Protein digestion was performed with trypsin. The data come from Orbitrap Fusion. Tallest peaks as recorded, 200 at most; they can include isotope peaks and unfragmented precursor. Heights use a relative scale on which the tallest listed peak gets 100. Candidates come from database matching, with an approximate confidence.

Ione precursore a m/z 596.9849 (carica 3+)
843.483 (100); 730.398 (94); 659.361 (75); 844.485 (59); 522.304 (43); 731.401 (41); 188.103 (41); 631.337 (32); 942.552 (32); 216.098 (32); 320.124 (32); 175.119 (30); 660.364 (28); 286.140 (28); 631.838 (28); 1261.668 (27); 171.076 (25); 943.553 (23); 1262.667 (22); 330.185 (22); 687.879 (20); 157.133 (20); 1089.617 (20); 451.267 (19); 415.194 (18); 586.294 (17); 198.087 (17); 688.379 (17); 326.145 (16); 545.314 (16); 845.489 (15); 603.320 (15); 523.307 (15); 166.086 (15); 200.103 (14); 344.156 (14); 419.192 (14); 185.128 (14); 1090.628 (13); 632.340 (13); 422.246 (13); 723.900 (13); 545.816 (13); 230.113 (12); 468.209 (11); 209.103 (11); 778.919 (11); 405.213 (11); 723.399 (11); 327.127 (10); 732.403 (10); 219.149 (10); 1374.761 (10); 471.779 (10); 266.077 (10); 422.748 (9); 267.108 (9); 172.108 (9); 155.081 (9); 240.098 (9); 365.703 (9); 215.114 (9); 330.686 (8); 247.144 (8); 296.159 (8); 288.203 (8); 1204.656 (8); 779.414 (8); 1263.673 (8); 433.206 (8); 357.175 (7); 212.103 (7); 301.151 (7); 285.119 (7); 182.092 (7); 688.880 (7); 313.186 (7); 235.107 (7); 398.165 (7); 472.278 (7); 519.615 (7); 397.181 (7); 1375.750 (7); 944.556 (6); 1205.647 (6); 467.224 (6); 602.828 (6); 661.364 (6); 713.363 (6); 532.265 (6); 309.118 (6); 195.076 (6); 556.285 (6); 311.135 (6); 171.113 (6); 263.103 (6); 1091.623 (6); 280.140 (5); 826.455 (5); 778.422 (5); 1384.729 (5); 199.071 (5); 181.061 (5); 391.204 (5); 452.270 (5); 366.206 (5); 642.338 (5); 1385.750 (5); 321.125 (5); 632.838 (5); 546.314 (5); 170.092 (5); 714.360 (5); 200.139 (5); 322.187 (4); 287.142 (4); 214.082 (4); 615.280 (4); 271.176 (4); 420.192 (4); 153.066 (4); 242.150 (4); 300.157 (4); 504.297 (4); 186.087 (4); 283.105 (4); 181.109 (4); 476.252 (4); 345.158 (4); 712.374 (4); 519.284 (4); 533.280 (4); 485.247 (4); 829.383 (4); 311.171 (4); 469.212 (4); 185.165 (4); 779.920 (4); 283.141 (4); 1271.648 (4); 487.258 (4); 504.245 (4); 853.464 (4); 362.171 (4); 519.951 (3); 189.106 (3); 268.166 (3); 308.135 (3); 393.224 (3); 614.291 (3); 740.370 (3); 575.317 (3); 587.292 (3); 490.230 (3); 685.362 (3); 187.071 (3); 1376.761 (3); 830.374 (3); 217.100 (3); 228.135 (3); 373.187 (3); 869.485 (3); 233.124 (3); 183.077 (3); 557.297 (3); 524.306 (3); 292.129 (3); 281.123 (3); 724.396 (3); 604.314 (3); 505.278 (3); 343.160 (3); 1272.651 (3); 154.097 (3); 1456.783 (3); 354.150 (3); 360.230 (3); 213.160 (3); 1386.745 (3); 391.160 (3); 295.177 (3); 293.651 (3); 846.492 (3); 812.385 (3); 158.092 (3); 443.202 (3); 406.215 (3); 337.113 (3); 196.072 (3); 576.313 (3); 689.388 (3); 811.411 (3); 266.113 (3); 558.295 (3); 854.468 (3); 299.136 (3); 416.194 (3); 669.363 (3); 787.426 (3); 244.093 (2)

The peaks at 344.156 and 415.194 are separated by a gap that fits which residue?
Taking the difference yields 71.038, in agreement with alanine (A), residue mass 71.037.

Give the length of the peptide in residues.
16 residues in total.

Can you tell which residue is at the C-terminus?
Arginine, symbol R.

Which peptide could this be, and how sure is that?
NTQALGDFVLAHAYLR (99%)

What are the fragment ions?
175.119: y1
288.203: y2
451.267: y3
522.304: y4
659.361: y5
330.185: y5++
730.398: y6
365.703: y6++
843.483: y7
422.246: y7++
942.552: y8
471.779: y8++
1089.617: y9
545.314: y9++
1204.656: y10
602.828: y10++
1261.668: y11
631.337: y11++
1374.761: y12
687.879: y12++
723.399: y13++
787.426: y14++
216.098: b2
344.156: b3
415.194: b4
158.092: y1-NH3
271.176: y2-NH3
505.278: y4-NH3
642.338: y5-NH3
826.455: y7-NH3
778.422: y14-H2O++
778.919: y14-NH3++
198.087: b2-H2O
199.071: b2-NH3
326.145: b3-H2O
327.127: b3-NH3
397.181: b4-H2O
398.165: b4-NH3
829.383: b8-H2O
830.374: b8-NH3
188.103: a2
157.133: int. AL-CO
171.113: int. LG
172.108: int. QA-CO
181.109: int. AH-CO
185.128: int. AL
185.165: int. VL-CO
200.103: int. QA
209.103: int. AH
212.103: int. TQ-H2O
213.160: int. VL
219.149: int. FV-CO
230.113: int. TQ
235.107: int. AY
242.150: int. ALG
247.144: int. FV
263.103: int. DF
280.140: int. AHA
283.141: int. TQA-H2O
286.140: int. LGD
301.151: int. TQA
313.186: int. QAL
320.124: int. GDF
322.187: int. LAH
357.175: int. ALGD
360.230: int. FVL
362.171: int. DFV
393.224: int. LAHA
419.192: int. GDFV
433.206: int. LGDF
443.202: int. AHAY
485.247: int. HAYL
189.106: a2 13C
217.100: b2 13C
287.142: int. LGD 13C
321.125: int. GDF 13C
330.686: y5++ 13C
345.158: b3 13C
366.206: y6++ 13C
416.194: b4 13C
420.192: int. GDFV 13C
422.748: y7++ 13C
452.270: y3 13C
472.278: y8++ 13C
523.307: y4 13C
524.306: y4 13C2
545.816: y9++ 13C
546.314: y9++ 13C2
631.838: y11++ 13C
632.340: y11++ 13C2
632.838: y11++ 13C3
660.364: y5 13C
661.364: y5 13C2
688.379: y12++ 13C
688.880: y12++ 13C2
689.388: y12++ 13C3
723.900: y13++ 13C
724.396: y13++ 13C2
731.401: y6 13C
732.403: y6 13C2
779.414: y14-NH3++ 13C
779.920: y14-NH3++ 13C2
844.485: y7 13C
845.489: y7 13C2
846.492: y7 13C3
943.553: y8 13C
944.556: y8 13C2
1090.628: y9 13C
1091.623: y9 13C2
1262.667: y11 13C
1263.673: y11 13C2

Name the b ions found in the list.
b2, b3 and b4.

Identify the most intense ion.
Identity of m/z 843.483: y7 - the last 7 residues (LAHAYLR), charge 1+.

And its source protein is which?
AMP nucleosidase (amn, Q5LM19, Ruegeria pomeroyi), residues 312 to 327.